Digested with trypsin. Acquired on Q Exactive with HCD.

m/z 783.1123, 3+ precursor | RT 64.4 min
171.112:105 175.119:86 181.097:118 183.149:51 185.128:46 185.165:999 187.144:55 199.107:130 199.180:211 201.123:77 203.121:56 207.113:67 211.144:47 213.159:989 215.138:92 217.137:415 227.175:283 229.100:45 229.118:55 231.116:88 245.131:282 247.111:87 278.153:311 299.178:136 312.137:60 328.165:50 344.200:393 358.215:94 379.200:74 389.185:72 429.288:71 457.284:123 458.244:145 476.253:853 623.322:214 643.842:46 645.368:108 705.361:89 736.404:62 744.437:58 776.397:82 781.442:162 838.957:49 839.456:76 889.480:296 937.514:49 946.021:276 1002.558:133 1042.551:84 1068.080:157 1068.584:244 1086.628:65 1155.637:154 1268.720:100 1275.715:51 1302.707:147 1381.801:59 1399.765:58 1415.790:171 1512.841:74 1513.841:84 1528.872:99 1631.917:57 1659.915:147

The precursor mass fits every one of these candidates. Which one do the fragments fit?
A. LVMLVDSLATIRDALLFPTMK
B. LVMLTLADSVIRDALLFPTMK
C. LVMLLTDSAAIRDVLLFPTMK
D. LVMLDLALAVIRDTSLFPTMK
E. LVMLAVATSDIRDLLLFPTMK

Choice C, LVMLLTDSAAIRDVLLFPTMK.

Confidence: 0.99
Marked peaks:
185.165 → a_2
213.159 → b_2
476.253 → y_4
217.137 → internal ML-CO
344.200 → b_3
278.153 → y_2
889.480 → y_16++
227.175 → internal LL
245.131 → internal ML
946.021 → y_17++
1068.584 → y_19++ M+1
623.322 → y_5
199.180 → internal LL-CO
781.442 → y_14++
1068.080 → y_19++
458.244 → y_4-H2O
1002.558 → y_18++
199.107 → internal PT
457.284 → b_4
181.097 → y_3-H2O++
171.112 → internal PT-CO
358.215 → internal MLL
215.138 → internal LT
231.116 → internal VM
839.456 → y_15++ M+1
379.200 → y_3
429.288 → a_4
736.404 → y_6
1399.765 → b_13
203.121 → internal VM-CO
187.144 → internal LT-CO
838.957 → y_15++
937.514 → y_17-NH3++
185.128 → internal AI